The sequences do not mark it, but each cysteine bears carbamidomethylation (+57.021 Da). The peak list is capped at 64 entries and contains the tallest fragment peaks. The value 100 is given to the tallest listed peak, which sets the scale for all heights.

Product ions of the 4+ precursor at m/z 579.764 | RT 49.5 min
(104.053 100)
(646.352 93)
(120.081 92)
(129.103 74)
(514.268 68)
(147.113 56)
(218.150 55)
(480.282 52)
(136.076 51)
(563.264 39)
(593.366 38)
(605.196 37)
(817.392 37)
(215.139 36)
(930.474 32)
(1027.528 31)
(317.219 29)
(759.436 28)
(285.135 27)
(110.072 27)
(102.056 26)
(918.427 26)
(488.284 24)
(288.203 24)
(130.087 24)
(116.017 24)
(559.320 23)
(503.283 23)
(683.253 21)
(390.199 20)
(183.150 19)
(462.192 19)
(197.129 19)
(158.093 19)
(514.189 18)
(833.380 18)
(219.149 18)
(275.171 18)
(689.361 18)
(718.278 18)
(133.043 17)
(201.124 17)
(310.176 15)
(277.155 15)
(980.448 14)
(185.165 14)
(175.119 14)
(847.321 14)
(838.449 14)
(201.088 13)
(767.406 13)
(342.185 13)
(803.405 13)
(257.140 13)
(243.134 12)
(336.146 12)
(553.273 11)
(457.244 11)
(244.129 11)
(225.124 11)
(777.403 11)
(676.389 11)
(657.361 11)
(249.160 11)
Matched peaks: 102.06 imm E | 104.05 imm M | 110.07 imm H | 120.08 imm F | 129.10 y1-H2O+ | 130.09 y1-NH3+ | 133.04 imm C(cam) | 136.08 imm Y | 147.11 y1+ | 201.12 y2-NH3+ | 215.14 int LE-CO | 218.15 y2+ | 225.12 int LE-H2O | 243.13 int LE | 244.13 int DK | 249.16 int LY-CO | 257.14 a2+ | 277.16 int LY | 285.14 b2+ | 317.22 y3+ | 480.28 y4+ | 593.37 y5+ | 605.20 b4+ | 683.25 b10++ | 718.28 b5+ | 838.45 y8+ | 847.32 b6+
Potential peptides:
- HFCCLECDKDLGGMLYVAK 99%
Calculated monoisotopic mass: 2315.0207 Da
Cleavages seen: 11 of 18
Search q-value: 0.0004
Looks chimeric with: MPLCTVFYK [z=2] - 310.18 y2+ | 342.19 b3+ | 457.24 y3+ | 657.36 y5+ | 817.39 y6+ | 930.47 y7+ | 1027.53 y8+

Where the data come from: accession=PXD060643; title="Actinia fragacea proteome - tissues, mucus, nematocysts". The sample under study is from Actinia fragacea. Sample conditions: extract: SDT buffer protein extract, trypsin digest. Protein cleavage by trypsin. Peptides were fragmented with HCD and the spectra were recorded on Q Exactive HF.